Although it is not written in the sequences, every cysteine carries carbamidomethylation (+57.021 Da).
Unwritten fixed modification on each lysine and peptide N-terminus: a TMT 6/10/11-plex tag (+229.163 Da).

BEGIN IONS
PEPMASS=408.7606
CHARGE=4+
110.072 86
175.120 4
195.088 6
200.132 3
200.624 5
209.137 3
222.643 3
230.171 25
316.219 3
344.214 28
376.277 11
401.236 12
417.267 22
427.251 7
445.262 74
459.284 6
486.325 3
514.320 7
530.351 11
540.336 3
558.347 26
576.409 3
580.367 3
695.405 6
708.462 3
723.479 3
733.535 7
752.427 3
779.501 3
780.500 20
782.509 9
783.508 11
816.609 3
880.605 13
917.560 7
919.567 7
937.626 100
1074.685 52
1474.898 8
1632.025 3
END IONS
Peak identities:
110.072,imm(H)
195.088,int(HG)
230.171,whole tag
316.219,a1
344.214,b1
376.277,y1
417.267,a2
427.251,b2-H2O
445.262,b2
530.351,a3
540.336,b3-H2O
558.347,b3
695.405,b4
733.535,y2
752.427,b5
880.605,y3
937.626,y4
1074.685,y5
1632.025,parent
Rank 1: NTIHGFKK 0.99
PTMs: only the fixed ones | Calculated mass: 1631.0127 Da | Cleavages seen: 7 of 7 | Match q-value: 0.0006 | Protein's organism: Homo sapiens | Order taken from the database: none

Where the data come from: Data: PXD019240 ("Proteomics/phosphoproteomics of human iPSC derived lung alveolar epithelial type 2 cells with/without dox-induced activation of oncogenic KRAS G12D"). The biological source of the sample is Homo sapiens. Conditions of this sample: strain: iPSC line with NKX2-1 GFP and SFTPC tdTomato reporters; material: iPSC-derived alveolar epithelial type 2 cells; genotype: doxycycline-inducible KRAS G12D in AAVS1; extract: whole proteome; tmt mix: doxycycline vs vehicle. Cleaved with trypsin. Acquisition instrument: Q Exactive HF-X. Fragment m/z values are singly charged equivalents where a charge could be assigned, and as recorded otherwise.